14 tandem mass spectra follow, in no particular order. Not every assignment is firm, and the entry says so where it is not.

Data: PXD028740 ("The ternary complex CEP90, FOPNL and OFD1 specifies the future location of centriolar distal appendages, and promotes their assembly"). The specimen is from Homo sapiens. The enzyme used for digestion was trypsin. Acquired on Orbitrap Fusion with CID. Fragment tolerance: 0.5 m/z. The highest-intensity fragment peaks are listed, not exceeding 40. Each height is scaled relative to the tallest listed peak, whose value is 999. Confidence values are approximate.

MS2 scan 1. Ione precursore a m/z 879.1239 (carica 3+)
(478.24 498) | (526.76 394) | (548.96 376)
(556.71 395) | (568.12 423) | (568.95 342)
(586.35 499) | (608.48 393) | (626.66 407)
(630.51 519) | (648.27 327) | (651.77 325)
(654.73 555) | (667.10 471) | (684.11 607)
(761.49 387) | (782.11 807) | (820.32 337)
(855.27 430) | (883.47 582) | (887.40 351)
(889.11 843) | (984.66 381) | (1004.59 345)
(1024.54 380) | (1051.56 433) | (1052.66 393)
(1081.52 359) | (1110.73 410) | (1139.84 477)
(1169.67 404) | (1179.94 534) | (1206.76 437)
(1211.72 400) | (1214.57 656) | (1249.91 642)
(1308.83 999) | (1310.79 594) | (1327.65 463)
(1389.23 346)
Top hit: VEGEVDPEPVYIPTPSVIEPMKPL (probable)
Modified residues: none
Theoretical neutral mass: 2634.3503 Da
Precursor error: -0.1 ppm
Annotated peaks: [(855.27, "b16^2 or b8"), (1051.56, "b10"), (1110.73, "y10"), (1211.72, "y11"), (1214.57, "b11"), (1308.83, "y12"), (1327.65, "b12")]

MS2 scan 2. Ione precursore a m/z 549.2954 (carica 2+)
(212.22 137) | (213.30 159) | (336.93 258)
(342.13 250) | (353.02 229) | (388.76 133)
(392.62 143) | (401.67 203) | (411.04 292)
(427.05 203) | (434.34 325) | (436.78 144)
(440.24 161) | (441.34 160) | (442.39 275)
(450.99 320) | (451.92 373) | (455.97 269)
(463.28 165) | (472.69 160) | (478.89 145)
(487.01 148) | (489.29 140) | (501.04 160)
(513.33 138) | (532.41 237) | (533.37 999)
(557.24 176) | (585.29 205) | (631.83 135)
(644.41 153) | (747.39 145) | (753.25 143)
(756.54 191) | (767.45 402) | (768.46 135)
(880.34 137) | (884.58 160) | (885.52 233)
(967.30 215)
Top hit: LVGATATSSPPP (possible)
Annotated peaks: [(213.30, "b2 or y2"), (442.39, "b5"), (513.33, "b6"), (585.29, "y6"), (885.52, "y10 or b10")]

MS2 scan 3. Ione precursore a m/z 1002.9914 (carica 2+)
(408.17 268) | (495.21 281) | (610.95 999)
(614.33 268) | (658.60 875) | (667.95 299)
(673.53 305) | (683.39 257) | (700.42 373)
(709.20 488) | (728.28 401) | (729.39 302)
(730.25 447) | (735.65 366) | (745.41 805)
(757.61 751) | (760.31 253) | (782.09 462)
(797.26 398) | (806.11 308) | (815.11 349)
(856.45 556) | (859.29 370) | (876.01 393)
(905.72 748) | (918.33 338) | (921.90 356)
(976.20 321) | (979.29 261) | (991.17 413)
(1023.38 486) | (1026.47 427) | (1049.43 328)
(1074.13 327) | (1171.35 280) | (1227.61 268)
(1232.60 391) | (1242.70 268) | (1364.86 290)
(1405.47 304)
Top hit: DYEIESQNPLASPTNTLL (possible)
Annotated peaks: [(408.17, "b3"), (658.60, "y6"), (745.41, "y7"), (979.29, "b8"), (1026.47, "y10"), (1171.35, "b10-18"), (1242.70, "b11-18")]

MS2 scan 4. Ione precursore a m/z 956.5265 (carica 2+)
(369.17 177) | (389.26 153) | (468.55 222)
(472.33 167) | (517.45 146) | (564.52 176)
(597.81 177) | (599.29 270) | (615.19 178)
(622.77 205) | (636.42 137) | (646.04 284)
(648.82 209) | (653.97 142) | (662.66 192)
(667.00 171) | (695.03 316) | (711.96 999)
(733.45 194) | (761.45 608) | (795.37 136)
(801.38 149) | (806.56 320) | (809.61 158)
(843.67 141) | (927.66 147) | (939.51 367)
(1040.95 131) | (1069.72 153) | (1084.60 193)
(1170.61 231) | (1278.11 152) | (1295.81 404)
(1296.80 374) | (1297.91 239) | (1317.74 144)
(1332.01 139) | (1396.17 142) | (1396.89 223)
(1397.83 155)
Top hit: DMGLVTPEAASLGTVIKPL (possible)
Annotated peaks: [(389.26, "a4"), (599.29, "b6-18"), (927.66, "y9"), (1069.72, "y11"), (1295.81, "y13"), (1296.80, "y13 isotope"), (1396.89, "y14"), (1397.83, "y14 isotope")]

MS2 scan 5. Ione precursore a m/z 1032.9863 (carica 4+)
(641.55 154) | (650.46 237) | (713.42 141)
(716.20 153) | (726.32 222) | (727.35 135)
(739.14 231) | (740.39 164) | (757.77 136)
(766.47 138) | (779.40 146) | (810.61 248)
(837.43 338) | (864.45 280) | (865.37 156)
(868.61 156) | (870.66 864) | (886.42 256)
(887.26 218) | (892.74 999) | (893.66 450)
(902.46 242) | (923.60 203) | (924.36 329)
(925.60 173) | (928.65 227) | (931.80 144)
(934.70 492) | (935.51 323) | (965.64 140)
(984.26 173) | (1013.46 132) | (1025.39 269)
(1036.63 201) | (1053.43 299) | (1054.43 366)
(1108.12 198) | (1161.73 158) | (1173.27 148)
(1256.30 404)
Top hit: QPPGSEEAAGEPVQNGAPEEEQLPPESSYSLLAENSYVK via the M+1 peak (possible)
Annotated peaks: [(779.40, "b8-17"), (810.61, "y7 or b17^2"), (892.74, "y16^2"), (923.60, "y8 or b19^2"), (924.36, "b10"), (1036.63, "y9"), (1053.43, "b11"), (1173.27, "b23^2")]

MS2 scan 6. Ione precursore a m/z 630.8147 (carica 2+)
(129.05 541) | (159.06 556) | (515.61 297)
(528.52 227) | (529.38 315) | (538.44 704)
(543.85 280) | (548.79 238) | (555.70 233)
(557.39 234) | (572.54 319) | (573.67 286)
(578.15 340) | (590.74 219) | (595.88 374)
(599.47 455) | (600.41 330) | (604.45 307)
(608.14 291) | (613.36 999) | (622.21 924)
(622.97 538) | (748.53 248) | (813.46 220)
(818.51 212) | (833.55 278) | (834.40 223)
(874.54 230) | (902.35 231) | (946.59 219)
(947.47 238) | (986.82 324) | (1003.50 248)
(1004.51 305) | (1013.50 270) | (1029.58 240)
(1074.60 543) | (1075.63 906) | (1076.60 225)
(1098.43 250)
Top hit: KETIQGTGSWGP (likely)
Annotated peaks: [(159.06, "immonium W"), (604.45, "y6"), (622.21, "parent-18^2"), (874.54, "a9"), (902.35, "y9 or b9"), (1003.50, "y10")]

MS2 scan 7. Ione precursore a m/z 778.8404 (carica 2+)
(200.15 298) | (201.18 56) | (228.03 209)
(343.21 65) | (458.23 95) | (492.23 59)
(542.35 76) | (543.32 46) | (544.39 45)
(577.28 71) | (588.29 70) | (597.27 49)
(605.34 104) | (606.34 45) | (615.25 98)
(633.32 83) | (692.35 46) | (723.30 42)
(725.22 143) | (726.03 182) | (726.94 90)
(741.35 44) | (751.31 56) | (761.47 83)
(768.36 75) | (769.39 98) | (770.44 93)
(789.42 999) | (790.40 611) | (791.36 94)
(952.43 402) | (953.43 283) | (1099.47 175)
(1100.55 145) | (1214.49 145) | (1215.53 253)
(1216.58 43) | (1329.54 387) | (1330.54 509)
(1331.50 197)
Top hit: NLDDFYPAEEDTK (confident)
Modified residues: none
Theoretical neutral mass: 1555.6678 Da
Precursor error: -1.0 ppm
Annotated peaks: [(200.15, "a2"), (228.03, "b2"), (343.21, "b3"), (458.23, "b4"), (492.23, "y4"), (577.28, "a5"), (588.29, "b5-17"), (605.34, "b5"), (606.34, "b5 isotope"), (692.35, "y6"), (751.31, "b6-17"), (768.36, "b6"), (789.42, "y7"), (790.40, "y7 isotope"), (952.43, "y8"), (953.43, "y8 isotope"), (1099.47, "y9"), (1100.55, "y9 isotope"), (1214.49, "y10"), (1329.54, "y11")]

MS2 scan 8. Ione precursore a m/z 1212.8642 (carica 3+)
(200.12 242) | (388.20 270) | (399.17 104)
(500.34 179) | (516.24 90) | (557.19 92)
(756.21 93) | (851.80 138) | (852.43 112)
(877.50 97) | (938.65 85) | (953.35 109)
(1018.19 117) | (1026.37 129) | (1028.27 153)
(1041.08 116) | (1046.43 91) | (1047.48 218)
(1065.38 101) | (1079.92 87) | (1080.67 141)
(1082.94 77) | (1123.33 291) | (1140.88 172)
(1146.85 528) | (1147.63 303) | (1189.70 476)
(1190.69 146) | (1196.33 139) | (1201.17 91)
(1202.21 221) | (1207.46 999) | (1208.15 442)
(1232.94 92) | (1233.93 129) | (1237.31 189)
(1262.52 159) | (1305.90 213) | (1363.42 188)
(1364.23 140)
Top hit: AQAQTGPEEDSGSSEEESDSEEEAETLAQVKPSGK (probable)
Modified residues: none
Theoretical neutral mass: 3635.5718 Da
Precursor error: -0.3 ppm
Annotated peaks: [(200.12, "b2"), (388.20, "y4"), (399.17, "b4"), (500.34, "b5"), (516.24, "y5"), (557.19, "b6"), (953.35, "y18^2"), (1146.85, "y21^2 or y33^3"), (1233.93, "y23^2"), (1262.52, "y24^2"), (1305.90, "y25^2"), (1363.42, "y26^2")]

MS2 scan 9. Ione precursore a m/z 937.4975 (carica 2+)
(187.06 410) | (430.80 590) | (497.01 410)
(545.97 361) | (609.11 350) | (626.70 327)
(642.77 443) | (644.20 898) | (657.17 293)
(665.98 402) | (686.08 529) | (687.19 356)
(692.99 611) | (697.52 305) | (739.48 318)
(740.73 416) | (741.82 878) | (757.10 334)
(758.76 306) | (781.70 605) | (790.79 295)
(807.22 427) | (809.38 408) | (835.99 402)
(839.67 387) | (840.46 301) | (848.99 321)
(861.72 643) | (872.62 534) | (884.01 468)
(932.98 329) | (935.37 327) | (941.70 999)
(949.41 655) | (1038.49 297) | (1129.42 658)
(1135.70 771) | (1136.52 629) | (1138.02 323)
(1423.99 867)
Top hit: VSQLPTLPPPM(+15.99)PWNLPA (likely)
Annotated peaks: [(187.06, "y2 or b2"), (697.52, "y6"), (739.48, "b7"), (941.70, "y8"), (1038.49, "y9"), (1135.70, "y10"), (1136.52, "y10 isotope")]

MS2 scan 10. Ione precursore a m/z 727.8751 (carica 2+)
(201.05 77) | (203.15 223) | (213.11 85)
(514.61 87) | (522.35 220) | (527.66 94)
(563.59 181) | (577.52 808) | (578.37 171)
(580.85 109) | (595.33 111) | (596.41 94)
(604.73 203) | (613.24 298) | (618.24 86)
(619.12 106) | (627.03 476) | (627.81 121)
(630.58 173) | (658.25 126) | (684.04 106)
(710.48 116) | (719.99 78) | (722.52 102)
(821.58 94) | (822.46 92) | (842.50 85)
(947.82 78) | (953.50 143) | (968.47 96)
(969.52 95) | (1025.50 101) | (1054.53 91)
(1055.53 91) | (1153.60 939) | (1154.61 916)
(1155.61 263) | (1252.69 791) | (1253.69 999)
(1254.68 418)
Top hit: VTWAHPEFGQVLA (confident)
Modified residues: none
Theoretical neutral mass: 1453.7354 Da
Precursor error: +0.2 ppm
Annotated peaks: [(201.05, "b2"), (203.15, "y2"), (577.52, "b10^2"), (595.33, "b5"), (627.03, "b11^2"), (821.58, "b7"), (842.50, "y8-18"), (968.47, "b8"), (1025.50, "b9"), (1153.60, "b10"), (1252.69, "b11"), (1254.68, "y11")]

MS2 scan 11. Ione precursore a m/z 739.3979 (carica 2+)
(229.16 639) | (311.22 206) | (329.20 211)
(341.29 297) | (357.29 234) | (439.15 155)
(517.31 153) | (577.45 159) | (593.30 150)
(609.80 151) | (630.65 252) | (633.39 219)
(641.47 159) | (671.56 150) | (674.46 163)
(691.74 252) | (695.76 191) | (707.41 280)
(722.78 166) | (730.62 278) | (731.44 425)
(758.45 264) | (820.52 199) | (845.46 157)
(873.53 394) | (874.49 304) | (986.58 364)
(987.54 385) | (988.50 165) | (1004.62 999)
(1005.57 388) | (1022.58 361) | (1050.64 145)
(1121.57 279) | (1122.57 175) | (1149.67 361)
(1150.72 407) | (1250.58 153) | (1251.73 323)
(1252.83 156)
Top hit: LSQYLDSSQVKPL (confident)
Modified residues: none
Theoretical neutral mass: 1476.7824 Da
Precursor error: -0.8 ppm
Annotated peaks: [(229.16, "y2"), (311.22, "b3-18"), (329.20, "b3"), (357.29, "y3"), (577.45, "a5"), (671.56, "y6"), (730.62, "parent-18^2"), (758.45, "y7"), (873.53, "y8"), (986.58, "y9"), (1022.58, "b9"), (1121.57, "b10"), (1122.57, "b10 isotope"), (1149.67, "y10")]

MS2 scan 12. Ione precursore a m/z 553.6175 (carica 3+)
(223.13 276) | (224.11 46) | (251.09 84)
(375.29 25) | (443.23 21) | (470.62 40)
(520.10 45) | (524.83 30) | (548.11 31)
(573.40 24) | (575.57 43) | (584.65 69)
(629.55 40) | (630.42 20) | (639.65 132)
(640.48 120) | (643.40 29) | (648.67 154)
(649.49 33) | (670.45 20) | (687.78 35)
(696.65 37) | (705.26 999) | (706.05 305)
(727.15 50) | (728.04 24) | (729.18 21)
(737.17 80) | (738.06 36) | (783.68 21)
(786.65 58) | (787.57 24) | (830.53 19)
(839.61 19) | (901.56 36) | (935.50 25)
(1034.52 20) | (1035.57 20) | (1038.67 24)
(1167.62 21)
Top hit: SYLQEHAQEVVLDK (confident)
Modified residues: none
Theoretical neutral mass: 1657.8312 Da
Precursor error: -0.3 ppm
Annotated peaks: [(223.13, "a2"), (251.09, "b2"), (375.29, "y3"), (520.10, "y9^2"), (524.83, "y13^3"), (573.40, "y5"), (639.65, "y11-18^2"), (648.67, "y11^2"), (705.26, "y12^2"), (786.65, "y13^2"), (830.53, "y7"), (901.56, "y8"), (1038.67, "y9")]

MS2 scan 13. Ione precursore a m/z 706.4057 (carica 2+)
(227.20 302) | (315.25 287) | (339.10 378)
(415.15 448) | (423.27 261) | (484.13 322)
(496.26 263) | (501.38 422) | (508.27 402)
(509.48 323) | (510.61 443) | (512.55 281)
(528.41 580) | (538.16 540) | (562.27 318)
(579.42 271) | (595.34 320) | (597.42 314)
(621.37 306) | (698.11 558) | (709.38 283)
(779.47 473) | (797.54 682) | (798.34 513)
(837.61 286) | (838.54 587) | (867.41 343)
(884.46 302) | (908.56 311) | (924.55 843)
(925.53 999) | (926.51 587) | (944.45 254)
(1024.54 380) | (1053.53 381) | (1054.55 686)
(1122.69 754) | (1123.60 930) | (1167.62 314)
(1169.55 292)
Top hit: LTTVISPPVDVIAS (probable)
Modified residues: none
Theoretical neutral mass: 1410.7970 Da
Precursor error: -0.1 ppm
Annotated peaks: [(415.15, "b4"), (528.41, "b5"), (597.42, "b6-18"), (797.54, "y8"), (884.46, "y9"), (908.56, "b9"), (1122.69, "b11")]

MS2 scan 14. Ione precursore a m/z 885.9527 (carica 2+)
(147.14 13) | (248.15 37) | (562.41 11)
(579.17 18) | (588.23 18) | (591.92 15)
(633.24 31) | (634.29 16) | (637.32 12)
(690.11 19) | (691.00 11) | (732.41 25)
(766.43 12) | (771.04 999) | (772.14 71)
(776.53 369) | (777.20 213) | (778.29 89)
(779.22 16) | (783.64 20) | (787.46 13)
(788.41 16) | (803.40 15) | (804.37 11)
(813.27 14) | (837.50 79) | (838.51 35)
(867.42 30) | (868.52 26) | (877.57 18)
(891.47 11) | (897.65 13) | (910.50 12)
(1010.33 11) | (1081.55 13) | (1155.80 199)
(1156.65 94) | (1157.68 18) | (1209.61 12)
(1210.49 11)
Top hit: GAGNPQASTLALQSNITQ (probable)
Modified residues: none
Theoretical neutral mass: 1769.8908 Da
Precursor error: +0.0 ppm
Annotated peaks: [(248.15, "y2")]